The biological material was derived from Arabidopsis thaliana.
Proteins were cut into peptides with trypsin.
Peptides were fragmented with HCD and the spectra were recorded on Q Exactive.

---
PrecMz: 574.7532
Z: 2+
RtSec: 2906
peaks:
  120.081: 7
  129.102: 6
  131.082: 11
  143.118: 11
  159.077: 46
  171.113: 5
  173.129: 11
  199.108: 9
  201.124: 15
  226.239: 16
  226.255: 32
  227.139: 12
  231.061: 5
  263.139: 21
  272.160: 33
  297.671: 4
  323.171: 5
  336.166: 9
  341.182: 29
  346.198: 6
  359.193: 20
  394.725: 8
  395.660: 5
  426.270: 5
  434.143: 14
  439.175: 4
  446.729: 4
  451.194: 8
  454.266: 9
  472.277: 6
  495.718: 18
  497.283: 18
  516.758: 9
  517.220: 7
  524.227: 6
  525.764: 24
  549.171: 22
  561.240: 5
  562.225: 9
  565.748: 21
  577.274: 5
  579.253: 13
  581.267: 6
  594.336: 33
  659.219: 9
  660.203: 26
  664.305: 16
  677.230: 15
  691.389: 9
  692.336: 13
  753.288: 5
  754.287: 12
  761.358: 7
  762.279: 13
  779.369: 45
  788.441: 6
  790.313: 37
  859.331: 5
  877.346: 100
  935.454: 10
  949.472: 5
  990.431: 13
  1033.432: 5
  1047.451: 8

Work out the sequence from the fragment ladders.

The precursor, m/z 574.7532 with charge state 2+, has neutral mass 1147.492 Da.

y series read C-terminus first; origin at water plus a proton (19.018):
y? 434.143: +415.125 = an unresolved gap
y? 549.171: +115.028 = D
y? 677.230: +128.059 = Q
y? 790.313: +113.083 = L/I
y? 877.346: +87.033 = S
y? 990.431: +113.085 = L/I
y? 1047.451: +57.020 = G
From the last y ion up to MH+: 101.05 = T

From a start of one proton (1.007), the b ions read from the N-terminal end:
b2 159.077: +158.070 = a gap that may be A + S, or G + T (this step gives no order)
b3 272.160: +113.083 = L/I
b4 359.193: +87.033 = S
b5 472.277: +113.084 = L/I
b? 1033.432: +561.155 = an unresolved gap
Remainder from the last b ion to MH+ minus water: 97.06 = P

Joining the ladders at b 1033.432 and y 434.143: 318.07 = an unresolved gap

What the steps support is TGLSLQD[318.07]P; they leave the rest open. Mass does not tell L from I, so L stands for either.

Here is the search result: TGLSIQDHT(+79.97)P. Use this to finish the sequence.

Gap 318.07 -> HT(+79.97) (318.073)
Its calculated mass is 1147.491 Da, and the precursor gives 1147.492.

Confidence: 99%
Peak labels: {"434.143": "y3", "549.171": "y4", "677.230": "y5", "790.313": "y6", "395.660": "y6(2+)", "877.346": "y7", "439.175": "y7(2+)", "990.431": "y8", "495.718": "y8(2+)", "1047.451": "y9", "524.227": "y9(2+)", "159.077": "b2", "272.160": "b3", "359.193": "b4", "472.277": "b5", "1033.432": "b9", "517.220": "b9(2+)", "199.108": "y2-98", "336.166": "y3-98", "451.194": "y4-98", "579.253": "y5-98", "659.219": "y5-18", "660.203": "y5-17", "692.336": "y6-98", "779.369": "y7-98", "859.331": "y7-18", "446.729": "y8-98(2+)", "949.472": "y9-98", "341.182": "b4-18", "454.266": "b5-18", "935.454": "b9-98", "131.082": "a2", "525.764": "parent-98(2+)", "565.748": "parent-18(2+)", "143.118": "internal GL-28", "171.113": "internal GL", "173.129": "internal LS-28", "201.124": "internal LS"}